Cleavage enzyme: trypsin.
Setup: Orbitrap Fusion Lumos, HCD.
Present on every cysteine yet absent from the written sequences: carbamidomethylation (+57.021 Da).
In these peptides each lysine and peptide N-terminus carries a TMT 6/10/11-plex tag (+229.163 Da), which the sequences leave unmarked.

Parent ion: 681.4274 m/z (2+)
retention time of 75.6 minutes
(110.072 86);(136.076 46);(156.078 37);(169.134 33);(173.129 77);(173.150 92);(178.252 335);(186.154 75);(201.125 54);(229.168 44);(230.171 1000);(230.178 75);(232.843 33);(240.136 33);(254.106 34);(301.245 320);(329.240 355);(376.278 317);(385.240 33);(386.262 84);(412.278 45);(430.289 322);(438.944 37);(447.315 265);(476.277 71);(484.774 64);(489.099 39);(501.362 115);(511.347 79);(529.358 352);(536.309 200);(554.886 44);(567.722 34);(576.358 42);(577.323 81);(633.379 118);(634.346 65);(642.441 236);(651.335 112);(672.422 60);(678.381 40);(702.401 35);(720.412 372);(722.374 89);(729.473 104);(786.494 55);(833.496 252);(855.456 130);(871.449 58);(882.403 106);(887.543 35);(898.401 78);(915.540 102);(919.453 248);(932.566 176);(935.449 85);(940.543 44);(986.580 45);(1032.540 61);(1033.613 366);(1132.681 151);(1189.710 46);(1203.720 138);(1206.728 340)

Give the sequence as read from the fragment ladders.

For precursor m/z 681.4274 and charge 2+: neutral mass 1360.840 Da.

Starting from water plus a proton (19.018), the y series reads from the C-terminus:
y1 376.278: +357.260 = K(+229.16)
y2 447.315: +71.037 = A
y3 576.358: +129.043 = E
y4 633.379: +57.021 = G
y5 720.412: +87.033 = S
y6 833.496: +113.084 = L/I
y7 932.566: +99.070 = V
y8 1033.613: +101.047 = T
What remains between the final y ion and the whole peptide (MH+)? 328.23 = V with the terminal +229.16

b series from the N-terminal end, starting value H+ (1.007):
b1 329.240: +328.233 = V with the terminal +229.16
b2 430.289: +101.049 = T
b3 529.358: +99.069 = V
b4 642.441: +113.083 = L/I
b5 729.473: +87.032 = S
b6 786.494: +57.021 = G
b7 915.540: +129.046 = E
b8 986.580: +71.040 = A
From: last b ion; to: whole peptide (MH+ - H2O); difference: 357.26 = K(+229.16)

The assignment is VTVISGEAK, and calculation gives its mass as 1360.833 Da. The steps do not tell L from I, so the letters chosen there are not shown by the ladders.

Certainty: high, 99%
Fragment ions: internal TV-CO (173.13), internal TV (201.13), intact tag (230.17), a1 (301.25), b1 (329.24), y1 (376.28), b2-H2O (412.28), b2 (430.29), y2 (447.32), a3 (501.36), b3-H2O (511.35), b3 (529.36), y3 (576.36), y4 (633.38), b4 (642.44), prec-H2O++ (672.42), y5-H2O (702.40), y5 (720.41), b5 (729.47), b6 (786.49), y6 (833.50), a7 (887.54), b7 (915.54), y7 (932.57), b8 (986.58), y8 (1033.61)